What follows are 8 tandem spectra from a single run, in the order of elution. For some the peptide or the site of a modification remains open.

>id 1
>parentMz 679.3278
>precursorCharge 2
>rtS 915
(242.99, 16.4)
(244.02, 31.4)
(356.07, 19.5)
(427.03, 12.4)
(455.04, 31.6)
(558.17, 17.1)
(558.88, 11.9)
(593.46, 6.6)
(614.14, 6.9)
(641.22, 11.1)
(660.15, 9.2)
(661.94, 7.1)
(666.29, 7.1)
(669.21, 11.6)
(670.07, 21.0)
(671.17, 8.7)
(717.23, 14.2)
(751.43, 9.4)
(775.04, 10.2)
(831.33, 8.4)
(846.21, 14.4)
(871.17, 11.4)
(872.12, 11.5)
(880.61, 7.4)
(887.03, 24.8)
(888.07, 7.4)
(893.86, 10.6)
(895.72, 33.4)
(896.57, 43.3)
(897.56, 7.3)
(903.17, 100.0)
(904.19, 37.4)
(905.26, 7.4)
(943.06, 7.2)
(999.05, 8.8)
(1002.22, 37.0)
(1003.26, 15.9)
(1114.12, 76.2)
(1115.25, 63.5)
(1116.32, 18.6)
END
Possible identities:
#1 LELVGEDDAGDPK [0.99]
Mods: none
Precursor mass error: +0.1 ppm
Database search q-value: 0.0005
Fragment assignments: 903.17 y9, 904.19 y9 iso1, 1002.22 y10, 455.04 b4, 244.02 y2, 670.07 p-H2O 2+, 356.07 b3, 558.17 y11 2+, 242.99 b2, 1003.26 y10 iso1, 846.21 y8, 717.23 y7, 871.17 b8, 641.22 b6

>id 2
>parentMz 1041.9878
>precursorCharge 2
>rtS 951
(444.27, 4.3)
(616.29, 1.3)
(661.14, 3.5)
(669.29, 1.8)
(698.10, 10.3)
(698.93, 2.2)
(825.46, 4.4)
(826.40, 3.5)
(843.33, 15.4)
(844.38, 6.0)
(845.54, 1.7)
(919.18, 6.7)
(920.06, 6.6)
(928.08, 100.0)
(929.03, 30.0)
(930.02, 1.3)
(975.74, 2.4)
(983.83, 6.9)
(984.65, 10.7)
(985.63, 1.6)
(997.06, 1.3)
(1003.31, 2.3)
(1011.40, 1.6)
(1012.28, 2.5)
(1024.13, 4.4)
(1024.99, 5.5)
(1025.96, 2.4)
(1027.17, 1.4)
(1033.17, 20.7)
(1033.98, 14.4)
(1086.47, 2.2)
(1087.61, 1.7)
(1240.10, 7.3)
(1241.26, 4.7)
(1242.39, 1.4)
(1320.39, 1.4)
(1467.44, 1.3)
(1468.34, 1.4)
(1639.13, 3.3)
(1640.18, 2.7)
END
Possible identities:
#1 LDSSSSGEYAQDVANDIRR [0.90]
Mods: none
Precursor mass error: -0.2 ppm
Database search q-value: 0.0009
Fragment assignments: 928.08 y17 2+, 1033.17 p-H2O 2+, 843.33 y7, 844.38 y7 iso1, 825.46 y7-H2O, 444.27 y3, 1086.47 y9, 1087.61 y9 iso1

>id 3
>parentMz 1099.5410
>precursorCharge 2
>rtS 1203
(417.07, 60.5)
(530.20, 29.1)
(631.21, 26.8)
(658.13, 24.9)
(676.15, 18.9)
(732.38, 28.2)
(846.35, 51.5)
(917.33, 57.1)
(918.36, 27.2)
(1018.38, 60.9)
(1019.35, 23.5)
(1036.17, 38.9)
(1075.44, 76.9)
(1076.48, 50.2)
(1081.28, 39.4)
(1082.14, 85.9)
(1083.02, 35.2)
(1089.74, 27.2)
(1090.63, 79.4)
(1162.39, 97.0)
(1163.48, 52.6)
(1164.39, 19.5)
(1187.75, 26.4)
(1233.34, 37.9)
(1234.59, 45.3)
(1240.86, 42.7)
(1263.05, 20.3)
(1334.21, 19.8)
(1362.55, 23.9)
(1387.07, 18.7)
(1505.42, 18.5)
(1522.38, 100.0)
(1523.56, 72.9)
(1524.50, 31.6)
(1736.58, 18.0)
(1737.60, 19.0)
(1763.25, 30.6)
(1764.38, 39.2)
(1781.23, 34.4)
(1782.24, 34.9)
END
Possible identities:
#1 YGLQTIC(cam)EASGTANTTIIER [0.99]
Mods: carbamidomethylation on C7
Precursor mass error: -0.5 ppm
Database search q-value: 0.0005
Fragment assignments: 1522.38 y14, 1162.39 y11, 1090.63 p-H2O 2+, 1075.44 y10, 1523.56 y14 iso1, 1018.38 y9, 417.07 y3, 917.33 y8, 1163.48 y11 iso1, 846.35 y7, 1076.48 y10 iso1, 1036.17 b9, 1233.34 y12, 530.20 y4, 732.38 y6, 918.36 y8 iso1, 631.21 y5, 658.13 b6-H2O, 1362.55 y13, 1737.60 y16 iso1, 676.15 b6, 1736.58 y16

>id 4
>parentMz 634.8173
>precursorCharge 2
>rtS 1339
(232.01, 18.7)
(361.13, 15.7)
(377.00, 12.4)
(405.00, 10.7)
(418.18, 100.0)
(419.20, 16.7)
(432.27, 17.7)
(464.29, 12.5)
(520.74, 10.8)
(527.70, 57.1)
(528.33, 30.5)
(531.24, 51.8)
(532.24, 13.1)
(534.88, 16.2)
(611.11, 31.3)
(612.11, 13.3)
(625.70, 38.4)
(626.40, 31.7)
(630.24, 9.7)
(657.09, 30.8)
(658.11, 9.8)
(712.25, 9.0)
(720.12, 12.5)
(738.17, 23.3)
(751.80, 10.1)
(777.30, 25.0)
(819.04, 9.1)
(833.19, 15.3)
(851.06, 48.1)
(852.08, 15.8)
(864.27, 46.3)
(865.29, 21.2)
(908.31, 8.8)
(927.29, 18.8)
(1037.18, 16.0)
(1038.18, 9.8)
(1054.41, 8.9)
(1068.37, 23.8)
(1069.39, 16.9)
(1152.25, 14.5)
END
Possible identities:
#1 AEGFSFVLGEGR [0.99]
Mods: none
Precursor mass error: +0.3 ppm
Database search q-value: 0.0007
Fragment assignments: 418.18 y4, 531.24 y5, 851.06 b8, 864.27 y8, 625.70 p-H2O 2+, 777.30 y7, 1068.37 y10, 738.17 b7, 865.29 y8 iso1, 232.01 y2, 1069.39 y10 iso1, 419.20 y4 iso1, 534.88 y10 2+, 1037.18 b10, 852.08 b8 iso1, 361.13 y3, 833.19 b8-H2O, 532.24 y5 iso1, 720.12 b7-H2O, 377.00 a4, 405.00 b4, 1038.18 b10 iso1, 630.24 y6, 908.31 b9

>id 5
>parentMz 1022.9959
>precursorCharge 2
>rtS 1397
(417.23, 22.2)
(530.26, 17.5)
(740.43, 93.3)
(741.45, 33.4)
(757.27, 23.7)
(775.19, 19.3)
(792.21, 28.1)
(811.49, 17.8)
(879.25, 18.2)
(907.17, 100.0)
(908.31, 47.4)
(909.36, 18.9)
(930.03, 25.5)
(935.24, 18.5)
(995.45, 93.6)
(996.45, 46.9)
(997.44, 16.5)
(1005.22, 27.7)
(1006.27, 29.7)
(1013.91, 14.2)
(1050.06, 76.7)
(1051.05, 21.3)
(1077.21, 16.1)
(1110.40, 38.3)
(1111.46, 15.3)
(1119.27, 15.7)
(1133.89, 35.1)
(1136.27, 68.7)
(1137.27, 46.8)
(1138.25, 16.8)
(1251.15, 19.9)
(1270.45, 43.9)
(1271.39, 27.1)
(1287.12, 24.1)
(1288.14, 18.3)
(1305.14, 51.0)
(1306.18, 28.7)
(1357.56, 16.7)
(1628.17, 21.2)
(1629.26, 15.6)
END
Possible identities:
#1 DATTGDTLC(cam)DPSAPIILER [0.99]
Mods: carbamidomethylation on C9
Precursor mass error: -0.5 ppm
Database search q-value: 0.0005
Fragment assignments: 995.45 y9, 740.43 y6, 1050.06 b10, 1305.14 b13, 996.45 y9 iso1, 1270.45 y11, 1110.40 y10, 741.45 y6 iso1, 1306.18 b13 iso1, 1271.39 y11 iso1, 930.03 y17 2+, 757.27 b8-H2O, 417.23 y3, 1051.05 b10 iso1, 775.19 b8, 935.24 b9, 879.25 y16 2+, 811.49 y7, 530.26 y4, 1119.27 a11, 1111.46 y10 iso1, 1013.91 p-H2O 2+

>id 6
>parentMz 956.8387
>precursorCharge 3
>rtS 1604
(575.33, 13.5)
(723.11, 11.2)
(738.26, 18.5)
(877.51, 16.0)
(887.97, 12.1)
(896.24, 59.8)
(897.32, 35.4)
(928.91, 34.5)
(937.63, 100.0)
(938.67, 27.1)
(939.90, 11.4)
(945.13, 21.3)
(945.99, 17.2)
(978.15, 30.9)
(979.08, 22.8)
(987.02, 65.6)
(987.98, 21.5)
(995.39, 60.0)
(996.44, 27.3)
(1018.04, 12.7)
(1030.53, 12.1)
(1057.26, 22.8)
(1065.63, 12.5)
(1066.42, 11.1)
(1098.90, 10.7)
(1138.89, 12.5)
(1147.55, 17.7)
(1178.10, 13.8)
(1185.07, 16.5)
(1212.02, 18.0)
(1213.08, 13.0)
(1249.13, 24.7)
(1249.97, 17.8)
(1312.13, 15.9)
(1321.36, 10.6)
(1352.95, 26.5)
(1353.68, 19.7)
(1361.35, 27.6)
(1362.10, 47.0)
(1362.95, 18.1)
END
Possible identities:
#1 NLIGKVDVIYTNTDNNVVSAYESLVK [0.90]
Mods: none
Precursor mass error: +0.9 ppm
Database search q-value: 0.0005
Fragment assignments: 937.63 b17 2+, 987.02 b18 2+, 995.39 y9, 896.24 y8, 1362.10 b25 2+, 897.32 y8 iso1, 928.91 b17-H2O 2+ or b17-NH3 2+, 978.15 b18-H2O 2+, 996.44 y9 iso1, 738.26 y6, 1212.02 b22 2+, 1147.55 b21 2+, 877.51 y16 2+, 1312.13 b24 2+ or y24-H2O 2+, 575.33 y5, 1030.53 b19 2+, 887.97 b16 2+, 1321.36 y24 2+

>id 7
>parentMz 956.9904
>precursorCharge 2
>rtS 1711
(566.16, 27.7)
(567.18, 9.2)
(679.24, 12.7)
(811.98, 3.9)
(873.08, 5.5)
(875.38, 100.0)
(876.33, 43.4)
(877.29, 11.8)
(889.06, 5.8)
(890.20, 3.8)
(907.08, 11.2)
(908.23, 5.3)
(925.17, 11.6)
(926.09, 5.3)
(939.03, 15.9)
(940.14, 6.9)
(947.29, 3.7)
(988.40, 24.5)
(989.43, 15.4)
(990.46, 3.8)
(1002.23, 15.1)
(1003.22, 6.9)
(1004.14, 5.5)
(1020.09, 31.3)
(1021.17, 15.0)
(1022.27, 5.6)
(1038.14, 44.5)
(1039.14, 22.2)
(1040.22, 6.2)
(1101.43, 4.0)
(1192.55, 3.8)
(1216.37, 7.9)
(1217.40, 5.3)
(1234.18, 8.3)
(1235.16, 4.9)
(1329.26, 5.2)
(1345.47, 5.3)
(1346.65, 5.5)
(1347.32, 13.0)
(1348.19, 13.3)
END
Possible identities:
#1 MFSTTEDLLPVISFNAK [0.90]
Mods: none
Precursor mass error: +0.5 ppm
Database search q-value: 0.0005
Fragment assignments: 875.38 y8, 1038.14 b9, 876.33 y8 iso1, 1020.09 b9-H2O, 566.16 y5, 988.40 y9, 1039.14 b9 iso1, 989.43 y9 iso1, 1021.17 b9-H2O iso1, 1348.19 b12 iso1, 1347.32 b12, 679.24 y6, 925.17 b8, 907.08 b8-H2O, 567.18 y5 iso1, 1234.18 b11, 1346.65 y12 iso1, 908.23 b8-H2O iso1, 1345.47 y12, 926.09 b8 iso1, 1235.16 b11 iso1, 1101.43 y10, 811.98 b7

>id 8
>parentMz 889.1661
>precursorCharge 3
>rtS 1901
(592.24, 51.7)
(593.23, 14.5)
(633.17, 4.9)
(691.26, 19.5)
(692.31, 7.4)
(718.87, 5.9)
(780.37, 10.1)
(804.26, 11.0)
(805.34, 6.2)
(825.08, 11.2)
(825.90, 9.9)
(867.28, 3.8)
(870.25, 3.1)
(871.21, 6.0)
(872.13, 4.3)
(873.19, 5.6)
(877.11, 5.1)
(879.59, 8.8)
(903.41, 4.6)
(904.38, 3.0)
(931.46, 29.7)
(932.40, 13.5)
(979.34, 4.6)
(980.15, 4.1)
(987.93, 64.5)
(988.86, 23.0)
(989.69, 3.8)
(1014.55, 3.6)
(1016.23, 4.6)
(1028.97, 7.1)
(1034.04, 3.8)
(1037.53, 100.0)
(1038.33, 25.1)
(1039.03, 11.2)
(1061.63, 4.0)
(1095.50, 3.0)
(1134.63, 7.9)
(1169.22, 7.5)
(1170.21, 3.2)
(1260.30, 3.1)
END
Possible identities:
#1 QIAQIENLIAQNVDVLVIVPFNSK [0.60]
Fragment assignments: 1037.53 b19 2+, 987.93 b18 2+, 592.24 y5, 931.46 b17 2+, 691.26 y6, 593.23 y5 iso1, 804.26 y7, 780.37 b7-NH3, 692.31 y6 iso1, 805.34 y7 iso1, 903.41 y8, 904.38 y8 iso1

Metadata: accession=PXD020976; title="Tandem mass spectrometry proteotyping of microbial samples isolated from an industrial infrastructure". Microbial isolates from water of two industrial radionuclide storage pools were cultured and identified by tandem mass spectrometry proteotyping (phylopeptidomics). Each isolate proteome was analysed to determine its taxonomy, with no experimental comparison between conditions. Peptides were produced with trypsin as the protease. Spectra from LTQ Orbitrap. Fragment m/z values are accurate only to about 0.5.